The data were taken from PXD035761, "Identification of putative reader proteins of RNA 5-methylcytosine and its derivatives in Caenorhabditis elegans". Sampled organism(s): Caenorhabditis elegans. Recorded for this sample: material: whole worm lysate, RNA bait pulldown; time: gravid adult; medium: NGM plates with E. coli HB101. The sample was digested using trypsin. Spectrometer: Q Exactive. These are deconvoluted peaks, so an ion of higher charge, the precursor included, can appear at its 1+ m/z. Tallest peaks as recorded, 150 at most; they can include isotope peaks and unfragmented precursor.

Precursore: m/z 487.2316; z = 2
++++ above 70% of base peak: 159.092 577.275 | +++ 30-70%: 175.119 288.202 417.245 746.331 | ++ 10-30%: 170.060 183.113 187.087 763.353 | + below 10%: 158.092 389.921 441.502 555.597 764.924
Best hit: (pyro)-QVWC(cam)EIR (secure, 99%)
Precursor error: -0.1 ppm
Share of listed intensity explained: 88%
Bonds covered: 5 of 6
Neutral mass: 972.449 Da
Fragment annotation: 175.119 y1; 288.202 y2; 417.245 y3; 577.275 y4; 763.353 y5; 158.092 y1-NH3; 746.331 y5-NH3; 183.113 a2; 159.092 imm W